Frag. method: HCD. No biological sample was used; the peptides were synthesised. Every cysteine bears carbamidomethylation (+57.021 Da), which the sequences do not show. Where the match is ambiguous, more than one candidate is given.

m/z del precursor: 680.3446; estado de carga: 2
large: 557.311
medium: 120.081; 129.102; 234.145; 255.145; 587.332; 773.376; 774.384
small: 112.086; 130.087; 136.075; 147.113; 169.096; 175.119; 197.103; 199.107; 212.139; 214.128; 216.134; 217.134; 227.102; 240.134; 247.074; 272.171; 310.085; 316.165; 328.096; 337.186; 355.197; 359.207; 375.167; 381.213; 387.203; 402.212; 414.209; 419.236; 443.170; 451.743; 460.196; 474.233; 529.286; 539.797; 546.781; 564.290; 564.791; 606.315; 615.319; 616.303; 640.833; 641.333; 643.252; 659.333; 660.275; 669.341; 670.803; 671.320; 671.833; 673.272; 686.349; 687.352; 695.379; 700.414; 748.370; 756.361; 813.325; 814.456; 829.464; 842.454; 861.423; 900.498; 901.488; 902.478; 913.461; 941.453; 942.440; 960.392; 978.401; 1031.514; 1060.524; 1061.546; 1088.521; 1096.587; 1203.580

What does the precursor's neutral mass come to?
The calculation (m/z − 1.00728) × 2 returns 1358.675 Da.

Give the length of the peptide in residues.
It contains 12 residues.

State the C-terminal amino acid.
That is arginine (R).

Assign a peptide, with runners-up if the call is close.
MDGRAELPAFPR
Match confidence: 99%
Runners-up: -

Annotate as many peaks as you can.
557.311	y(10)(2+)
120.081	immonium F
255.145	y(2)-NH3
587.332	y(5)
773.376	b(7)
700.414	y(6)
671.833	parent-NH3(2+)
900.498	y(8)
1088.521	b(10)
941.453	b(9)
1060.524	a(10)
272.171	y(2)
175.119	y(1)
660.275	b(6)
829.464	y(7)
460.196	b(4)
402.212	y(3)-NH3
169.096	int. PA
247.074	b(2)
112.086	immonium R-NH3
316.165	int. PAF
414.209	int. GRAE
1096.587	y(10)-NH3
419.236	y(3)
214.128	int. GR
443.170	b(4)-NH3
643.252	b(6)-NH3
606.315	y(11)-NH3(2+)
913.461	a(9)